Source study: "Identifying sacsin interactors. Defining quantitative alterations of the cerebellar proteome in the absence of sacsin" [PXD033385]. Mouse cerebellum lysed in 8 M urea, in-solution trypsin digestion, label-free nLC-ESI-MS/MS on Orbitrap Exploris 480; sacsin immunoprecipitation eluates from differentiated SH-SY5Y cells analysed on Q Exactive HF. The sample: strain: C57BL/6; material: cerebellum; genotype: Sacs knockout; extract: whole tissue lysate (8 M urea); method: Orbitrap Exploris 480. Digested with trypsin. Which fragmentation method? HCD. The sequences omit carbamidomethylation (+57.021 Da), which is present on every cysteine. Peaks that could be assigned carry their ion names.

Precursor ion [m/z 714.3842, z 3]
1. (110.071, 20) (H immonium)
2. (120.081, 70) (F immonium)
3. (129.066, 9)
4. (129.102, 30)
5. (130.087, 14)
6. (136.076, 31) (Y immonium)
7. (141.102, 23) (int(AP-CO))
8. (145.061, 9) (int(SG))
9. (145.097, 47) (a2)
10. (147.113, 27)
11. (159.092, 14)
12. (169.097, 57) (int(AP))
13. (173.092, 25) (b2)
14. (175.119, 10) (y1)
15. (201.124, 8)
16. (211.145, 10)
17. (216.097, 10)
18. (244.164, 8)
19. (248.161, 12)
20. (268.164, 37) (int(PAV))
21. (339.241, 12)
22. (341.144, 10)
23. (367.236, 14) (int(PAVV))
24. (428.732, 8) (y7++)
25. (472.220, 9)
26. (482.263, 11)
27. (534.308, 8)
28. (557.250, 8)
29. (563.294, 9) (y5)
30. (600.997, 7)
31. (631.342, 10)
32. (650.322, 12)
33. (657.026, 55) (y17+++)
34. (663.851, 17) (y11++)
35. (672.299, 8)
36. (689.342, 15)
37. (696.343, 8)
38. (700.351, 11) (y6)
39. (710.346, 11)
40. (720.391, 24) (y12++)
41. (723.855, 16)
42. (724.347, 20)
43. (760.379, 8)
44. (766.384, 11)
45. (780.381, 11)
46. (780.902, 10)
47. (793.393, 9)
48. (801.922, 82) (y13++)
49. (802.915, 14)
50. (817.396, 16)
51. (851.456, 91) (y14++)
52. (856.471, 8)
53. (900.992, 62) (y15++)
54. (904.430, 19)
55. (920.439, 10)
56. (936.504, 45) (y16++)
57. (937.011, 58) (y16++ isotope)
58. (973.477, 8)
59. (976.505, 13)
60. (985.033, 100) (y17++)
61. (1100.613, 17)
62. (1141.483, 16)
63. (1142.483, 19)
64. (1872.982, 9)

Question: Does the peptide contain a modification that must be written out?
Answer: None to report.

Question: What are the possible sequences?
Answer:
1. TAPAVVYIEILDRHPFSGR - high, 99%